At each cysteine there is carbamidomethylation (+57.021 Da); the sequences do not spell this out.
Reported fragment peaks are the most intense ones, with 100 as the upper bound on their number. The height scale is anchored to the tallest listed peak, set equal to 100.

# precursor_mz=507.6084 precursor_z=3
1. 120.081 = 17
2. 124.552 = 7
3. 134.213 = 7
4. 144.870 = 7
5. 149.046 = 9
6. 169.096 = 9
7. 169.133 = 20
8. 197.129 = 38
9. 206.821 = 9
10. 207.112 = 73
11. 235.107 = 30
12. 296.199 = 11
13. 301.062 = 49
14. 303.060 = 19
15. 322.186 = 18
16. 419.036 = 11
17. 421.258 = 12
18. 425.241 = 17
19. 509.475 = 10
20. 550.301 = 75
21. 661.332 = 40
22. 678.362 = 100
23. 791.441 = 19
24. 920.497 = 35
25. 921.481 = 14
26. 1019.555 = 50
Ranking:
1. SFAPVVELQEVFR	almost certain, 99%
Modified residues: none
Formula: C71H109N17O20
Monoisotopic mass: 1519.8035 Da
Precursor error: -0.1 ppm
Bond coverage: 8 of 12
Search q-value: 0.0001
Protein: GDP-fucose protein O-fucosyltransferase 2 (LOC113492331, A0A7E5VBC9)
Protein positions: 114-126
Taxon: Trichoplusia ni
Observed mass: 1519.803 Da
Stretches of unproven order: S1-F2, A3-V5, F12-R13
Fragment matches: [(678.362, "y5"), (550.301, "y4"), (207.112, "a2"), (1019.555, "y8"), (661.332, "y5-NH3"), (197.129, "int PV"), (920.497, "y7"), (235.107, "b2"), (169.133, "int PV-CO"), (791.441, "y6"), (322.186, "y2"), (425.241, "int PVVE"), (120.081, "immonium F"), (421.258, "y3"), (296.199, "int PVV"), (169.096, "int AP")]

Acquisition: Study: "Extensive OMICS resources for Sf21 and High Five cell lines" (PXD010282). Species in the dataset: Spodoptera frugiperda and Trichoplusia ni. Experimental condition: strain: High Five; material: cells; extract: tryptic peptides, high pH reversed-phase prefractionated; method: MaxQuant Andromeda peak list, HCD FTMS. Proteins were cut into peptides with trypsin. Charge deconvolution was applied to those fragments whose charge was readable.